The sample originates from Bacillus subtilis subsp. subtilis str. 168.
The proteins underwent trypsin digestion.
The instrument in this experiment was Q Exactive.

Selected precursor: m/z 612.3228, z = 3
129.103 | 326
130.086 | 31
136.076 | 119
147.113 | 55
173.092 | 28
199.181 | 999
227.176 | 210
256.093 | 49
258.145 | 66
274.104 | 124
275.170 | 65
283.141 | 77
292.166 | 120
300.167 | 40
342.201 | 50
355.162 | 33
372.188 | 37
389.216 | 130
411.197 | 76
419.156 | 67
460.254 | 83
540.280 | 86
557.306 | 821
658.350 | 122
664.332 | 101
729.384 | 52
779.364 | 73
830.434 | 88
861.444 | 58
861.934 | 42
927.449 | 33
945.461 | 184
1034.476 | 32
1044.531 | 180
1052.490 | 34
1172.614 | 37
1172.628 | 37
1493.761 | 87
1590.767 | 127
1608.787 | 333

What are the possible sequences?
LLDGTYKVDTATPANQK (prob. 0.99)

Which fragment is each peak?
129.103  y1-H2O
130.086  y1-NH3
136.076  imm. Y
147.113  y1
173.092  int TA
199.181  a2
227.176  b2
256.093  int DGT-H2O
258.145  y2-NH3
274.104  int DGT
275.170  y2
283.141  int PAN
292.166  int YK
342.201  b3
372.188  y3-NH3
389.216  y3
411.197  int PANQ
460.254  y4
540.280  y5-NH3
557.306  y5
658.350  y6
729.384  y7
830.434  y8
861.444  y16 2+
927.449  y9-H2O
945.461  y9
1044.531  y10
1172.628  y11
1493.761  y14
1590.767  y15-H2O
1608.787  y15

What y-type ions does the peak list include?
y1, y2, y3, y4, y5, y6, y7, y8, y9, y10, y11, y14, y15 and y16.

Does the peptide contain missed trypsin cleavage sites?
Yes: after K7 (1 in all).

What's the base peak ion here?
That peak, m/z 199.181, is a2: the first 2 residues (LL), charge 1+, minus CO.

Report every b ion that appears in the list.
b2 and b3.